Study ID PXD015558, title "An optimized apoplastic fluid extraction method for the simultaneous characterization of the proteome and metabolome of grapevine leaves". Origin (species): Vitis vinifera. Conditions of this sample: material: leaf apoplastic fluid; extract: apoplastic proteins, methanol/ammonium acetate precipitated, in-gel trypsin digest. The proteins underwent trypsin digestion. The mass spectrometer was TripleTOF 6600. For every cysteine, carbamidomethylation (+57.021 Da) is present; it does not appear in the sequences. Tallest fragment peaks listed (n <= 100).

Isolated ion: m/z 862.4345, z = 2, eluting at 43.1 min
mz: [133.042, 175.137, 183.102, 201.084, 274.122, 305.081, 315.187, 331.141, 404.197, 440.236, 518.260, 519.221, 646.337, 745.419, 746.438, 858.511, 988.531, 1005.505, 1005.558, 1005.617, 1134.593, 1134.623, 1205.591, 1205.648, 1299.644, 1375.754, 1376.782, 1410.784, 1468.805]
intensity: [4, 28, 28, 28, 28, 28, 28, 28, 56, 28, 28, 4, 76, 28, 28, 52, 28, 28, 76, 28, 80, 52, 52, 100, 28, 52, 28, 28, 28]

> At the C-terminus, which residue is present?
R, arginine.

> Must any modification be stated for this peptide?
Modifications to report: none.

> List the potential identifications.
1. TSCGLAEFIVKDEVR, probability 0.99

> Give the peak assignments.
133.04 C(cam) immonium | 201.08 internal AE | 331.14 internal CGL | 518.26 y4 | 519.22 b5 | 646.34 y5 | 745.42 y6 | 858.51 y7 | 988.53 y8-17 | 1005.56 y8 | 1134.62 y9 | 1205.65 y10 | 1375.75 y12

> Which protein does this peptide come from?
Peroxidase 5 (GSVIVT00037159001, A7QEU4), residues 35 to 49; it is shared, with other genes numbering 2.

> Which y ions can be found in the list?
y4, y5, y6, y7, y8, y9, y10 and y12.

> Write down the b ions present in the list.
b5.

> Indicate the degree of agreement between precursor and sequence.
The calculated m/z is 862.4378, so the error is -3.8 ppm.